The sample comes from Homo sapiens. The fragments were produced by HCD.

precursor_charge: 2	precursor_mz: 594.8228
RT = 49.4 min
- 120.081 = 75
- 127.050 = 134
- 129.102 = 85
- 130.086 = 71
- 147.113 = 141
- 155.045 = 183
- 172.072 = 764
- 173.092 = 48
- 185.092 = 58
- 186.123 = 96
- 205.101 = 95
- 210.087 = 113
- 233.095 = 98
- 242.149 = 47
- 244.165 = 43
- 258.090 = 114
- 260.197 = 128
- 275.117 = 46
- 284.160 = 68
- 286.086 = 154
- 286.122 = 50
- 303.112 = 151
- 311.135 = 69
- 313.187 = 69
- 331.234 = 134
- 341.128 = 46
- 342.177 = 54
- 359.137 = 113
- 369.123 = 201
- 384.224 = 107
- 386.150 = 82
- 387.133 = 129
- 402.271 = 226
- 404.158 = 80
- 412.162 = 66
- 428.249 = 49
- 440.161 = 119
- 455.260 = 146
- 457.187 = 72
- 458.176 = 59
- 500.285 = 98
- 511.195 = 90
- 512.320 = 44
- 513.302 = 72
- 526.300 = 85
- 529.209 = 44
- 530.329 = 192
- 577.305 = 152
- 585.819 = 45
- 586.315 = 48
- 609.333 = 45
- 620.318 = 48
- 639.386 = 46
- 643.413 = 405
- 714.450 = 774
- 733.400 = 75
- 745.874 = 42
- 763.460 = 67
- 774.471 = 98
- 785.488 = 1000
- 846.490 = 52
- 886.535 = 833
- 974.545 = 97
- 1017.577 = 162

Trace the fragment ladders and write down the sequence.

With a charge of 2+, the precursor at m/z 594.8228 amounts to 1187.631 Da as a neutral molecule.

Beginning at water plus a proton (19.018), read the y ions from the C-terminus:
y1 147.113: +128.095 = K
y2 260.197: +113.084 = L/I
y3 331.234: +71.037 = A
y4 402.271: +71.037 = A
y5 530.329: +128.058 = Q
y6 643.413: +113.084 = L/I
y7 714.450: +71.037 = A
y8 785.488: +71.038 = A
y9 886.535: +101.047 = T
y10 1017.577: +131.042 = M
Last y -> MH+ (whole peptide): 171.06 = a gap that may be G + N (this step gives no order)

b-ion ladder, read starting at the N-terminus, from a single proton (1.007):
b2 172.072: +171.065 = a gap that may be G + N (this step gives no order)
b3 303.112: +131.040 = M
b4 404.158: +101.046 = T

These singly charged ions give only part of the sequence: <171.065>MTAALQAALK. I and L are not distinguished.

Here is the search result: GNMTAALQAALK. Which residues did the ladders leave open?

171.065 Da is GN, whose residues add up to 171.064.
Peptide mass: 1187.633 Da (calculated).

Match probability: 0.99
Matched peaks: 785.488 = y8 | 886.535 = y9 | 714.450 = y7 | 172.072 = b2 | 643.413 = y6 | 402.271 = y4 | 530.329 = y5 | 155.045 = b2-NH3 | 1017.577 = y10 | 286.086 = b3-NH3 | 303.112 = b3 | 147.113 = y1 | 331.234 = y3 | 387.133 = b4-NH3 | 260.197 = y2 | 384.224 = int AALQ | 500.285 = y10-H2O++ | 233.095 = int MT | 205.101 = int MT-CO | 129.102 = y1-H2O | 386.150 = b4-H2O | 404.158 = b4 | 457.187 = b5-H2O | 513.302 = y5-NH3 | 130.086 = y1-NH3 | 313.187 = int ALQ | 586.315 = parent-NH3++ | 173.092 = int TA | 242.149 = int LQ | 275.117 = a3 | 585.819 = parent-H2O++ | 529.209 = b6-NH3